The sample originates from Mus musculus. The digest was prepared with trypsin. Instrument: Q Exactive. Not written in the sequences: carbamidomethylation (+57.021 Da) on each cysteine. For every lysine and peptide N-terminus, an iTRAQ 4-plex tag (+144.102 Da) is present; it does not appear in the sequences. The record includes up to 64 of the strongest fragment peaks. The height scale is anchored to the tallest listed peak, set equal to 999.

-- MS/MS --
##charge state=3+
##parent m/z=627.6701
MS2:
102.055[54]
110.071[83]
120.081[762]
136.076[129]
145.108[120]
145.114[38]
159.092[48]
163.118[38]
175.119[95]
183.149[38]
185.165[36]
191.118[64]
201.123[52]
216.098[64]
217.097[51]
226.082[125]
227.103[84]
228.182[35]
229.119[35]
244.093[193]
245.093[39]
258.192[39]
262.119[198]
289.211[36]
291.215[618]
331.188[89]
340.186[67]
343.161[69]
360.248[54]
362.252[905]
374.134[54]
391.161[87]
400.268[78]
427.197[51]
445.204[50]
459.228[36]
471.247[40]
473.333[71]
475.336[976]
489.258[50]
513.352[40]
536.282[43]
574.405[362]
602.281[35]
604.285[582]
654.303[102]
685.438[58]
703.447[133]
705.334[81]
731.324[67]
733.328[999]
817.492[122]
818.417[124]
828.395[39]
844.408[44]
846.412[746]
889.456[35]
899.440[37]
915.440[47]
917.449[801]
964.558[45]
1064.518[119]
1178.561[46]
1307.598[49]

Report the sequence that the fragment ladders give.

Neutral mass 1879.988 Da (precursor m/z 627.6701, 3+).

y ladder from the C-terminus, baseline water + proton = 19.018:
y1 291.215: +272.197 = K(+144.10)
y2 362.252: +71.037 = A
y3 475.336: +113.084 = L/I
y4 574.405: +99.069 = V
y5 703.447: +129.042 = E
y6 817.492: +114.045 = N
y7 964.558: +147.066 = F
Remaining mass between the last y ion and MH+: 916.44 = an open gap

Starting from a proton (1.007), the b series reads from the N-terminus:
b1 331.188: +330.181 = W with the terminal +144.10
b3 489.258: +158.070 = a gap consistent with A + S, or G + T
b4 604.285: +115.027 = D
b5 733.328: +129.043 = E
b6 846.412: +113.084 = L/I
b7 917.449: +71.037 = A
b8 1064.518: +147.069 = F
b9 1178.561: +114.043 = N
b10 1307.598: +129.037 = E

Reading, N- to C-terminus: W(158.070 Da)DELAFNEVLAK (unresolved stretches are given as masses). Read L as L or I.

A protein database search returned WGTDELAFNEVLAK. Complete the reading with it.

GT accounts for the 158.070 gap (calc. 158.069).
Its calculated mass is 1879.992 Da, and the precursor gives 1879.988.

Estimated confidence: 99%
Peak identities: 291.215 is y1; 362.252 is y2; 475.336 is y3; 574.405 is y4; 703.447 is y5; 817.492 is y6; 964.558 is y7; 331.188 is b1; 489.258 is b3; 604.285 is b4; 733.328 is b5; 846.412 is b6; 917.449 is b7; 1064.518 is b8; 1178.561 is b9; 1307.598 is b10; 685.438 is y5-H2O; 471.247 is b3-H2O; 828.395 is b6-H2O; 899.440 is b7-H2O; 705.334 is a5; 818.417 is a6; 889.456 is a7; 201.123 is EV-CO internal; 216.098 is NE-CO internal; 226.082 is NE-H2O internal; 229.119 is EV internal; 244.093 is NE internal; 262.119 is FN internal; 343.161 is NEV internal; 391.161 is FNE internal; 102.055 is imm(E); 120.081 is imm(F); 159.092 is imm(W); 145.108 is tag ion